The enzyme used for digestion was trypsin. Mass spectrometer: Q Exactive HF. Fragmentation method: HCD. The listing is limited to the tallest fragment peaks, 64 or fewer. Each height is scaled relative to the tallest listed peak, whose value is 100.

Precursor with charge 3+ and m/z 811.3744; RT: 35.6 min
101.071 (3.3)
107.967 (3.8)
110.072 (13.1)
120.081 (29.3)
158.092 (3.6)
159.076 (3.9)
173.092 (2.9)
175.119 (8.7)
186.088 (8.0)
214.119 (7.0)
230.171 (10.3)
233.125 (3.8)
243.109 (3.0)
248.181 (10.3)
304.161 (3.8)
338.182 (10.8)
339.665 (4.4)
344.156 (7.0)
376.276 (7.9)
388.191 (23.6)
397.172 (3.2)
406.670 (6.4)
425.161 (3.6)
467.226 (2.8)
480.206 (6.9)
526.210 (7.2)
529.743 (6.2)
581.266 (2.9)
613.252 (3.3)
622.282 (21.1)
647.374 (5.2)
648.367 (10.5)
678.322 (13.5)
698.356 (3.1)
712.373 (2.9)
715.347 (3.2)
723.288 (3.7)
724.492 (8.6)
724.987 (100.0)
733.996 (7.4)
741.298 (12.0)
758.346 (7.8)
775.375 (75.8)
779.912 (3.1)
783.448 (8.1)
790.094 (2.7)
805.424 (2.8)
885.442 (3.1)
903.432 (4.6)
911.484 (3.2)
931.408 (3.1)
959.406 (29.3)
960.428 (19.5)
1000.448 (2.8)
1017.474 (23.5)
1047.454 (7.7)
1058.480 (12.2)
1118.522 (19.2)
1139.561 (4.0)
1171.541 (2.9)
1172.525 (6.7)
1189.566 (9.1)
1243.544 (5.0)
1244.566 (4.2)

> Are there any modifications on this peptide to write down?
Yes. Modification(s): acetylation on the N-terminus.

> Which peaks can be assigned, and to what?
  175.119 y1 +R
  304.161 y2 +E
  467.226 y3 +Y
  581.266 y4 +N
  678.322 y5 +P
  339.665 y5^2
  775.375 y6 +P
  388.191 y6^2
  903.432 y7 +Q
  1017.474 y9 +GG
  1118.522 y10 +T
  1189.566 y11 +A
  425.161 b3 +(+42.01)-MNH
  526.210 b4 +T
  741.298 b6 +SQ
  406.670 b7^2 +A
  959.406 b8 +F
  480.206 b8^2
  1058.480 b9 +V
  529.743 b9^2
  1172.525 b10 +N
  1243.544 b11 +A
  622.282 b11^2
  158.092 y1-NH3
  758.346 y6-NH3
  1000.448 y9-NH3
  1171.541 y11-H2O
  723.288 b6-H2O
  397.172 a3
  931.408 a8
  159.076 internal-TG
  173.092 internal-AT
  186.088 internal-NA
  214.119 internal-VN
  243.109 internal-GGQ
  344.156 internal-TGGQ
  101.071 imm(Q)
  110.072 imm(H)
  120.081 imm(F)

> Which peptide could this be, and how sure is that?
(+42.01)-MNHTSQAFVNAATGGQPPNYER (confident)

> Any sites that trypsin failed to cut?
No, none.

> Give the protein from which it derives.
Interferon-induced transmembrane protein 3 (ifitm3, P26376), residues 1 to 22 (not unique: other genes encoding it, 3).

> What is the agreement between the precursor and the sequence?
m/z (calc) = 811.3731; error = +1.6 ppm.

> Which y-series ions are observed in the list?
y1, y2, y3, y4, y5, y6, y7, y9, y10 and y11.